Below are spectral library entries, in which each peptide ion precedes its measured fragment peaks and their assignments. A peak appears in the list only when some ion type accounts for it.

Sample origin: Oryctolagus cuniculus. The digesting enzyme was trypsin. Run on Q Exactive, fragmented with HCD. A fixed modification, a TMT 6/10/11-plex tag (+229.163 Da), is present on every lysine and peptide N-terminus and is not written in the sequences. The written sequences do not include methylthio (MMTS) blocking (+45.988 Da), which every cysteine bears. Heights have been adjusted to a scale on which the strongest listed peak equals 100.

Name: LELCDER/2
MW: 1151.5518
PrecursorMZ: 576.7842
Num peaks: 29
102.055 7 imm E
112.087 6 imm R-NH3
157.108 2 y1-H2O
158.092 10 y1-NH3
175.119 46 y1
215.139 3 internal EL-CO
217.082 2 internal DE-CO
230.170 31 whole tag
243.134 4 internal EL
245.077 2 internal DE
265.031 2 internal CD
286.150 4 y2-H2O
287.135 9 y2-NH3
304.161 100 y2
315.259 9 a1
343.254 13 b1
402.161 2 y3-NH3
419.189 2 y3
444.301 4 a2
472.297 26 b2
507.159 1 internal ELCD
551.156 2 y4-NH3
557.385 4 a3
568.184 2 y4
585.381 13 b3
681.269 5 y5
734.376 5 b4
810.312 5 y6
849.404 26 b5
Reliability: high, 99%

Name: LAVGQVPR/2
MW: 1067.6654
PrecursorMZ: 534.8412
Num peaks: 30
101.071 13 imm Q
112.087 15 imm R-NH3
143.118 4 internal AV-CO
157.109 3 y1-H2O
158.092 15 y1-NH3
171.113 6 internal AV
175.119 35 y1
186.087 12 internal GQ
230.170 100 whole tag
254.161 4 y2-H2O
255.145 84 y2-NH3
272.171 38 y2
285.155 12 internal VGQ
315.259 25 a1
343.254 35 b1
354.213 5 y3-NH3
356.192 9 internal AVGQ
371.240 6 y3
386.296 6 a2
414.291 39 b2
485.366 5 a3
513.359 30 b3
556.320 14 y5
570.381 32 b4
655.388 15 y6
670.444 23 a5
698.439 83 b5
726.424 46 y7
769.512 7 a6
797.507 20 b6
Reliability: high, 99%

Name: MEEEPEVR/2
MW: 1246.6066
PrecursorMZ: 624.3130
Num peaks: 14
102.055 17 imm E
175.119 100 y1
227.103 20 internal EP
230.169 36 whole tag
257.161 14 y2-NH3
274.187 90 y2
490.255 20 b2
500.282 42 y4
591.300 15 a3
619.294 25 b3
629.325 22 y5
748.335 41 b4
758.363 21 y6
974.430 23 b6
Reliability: high, 99%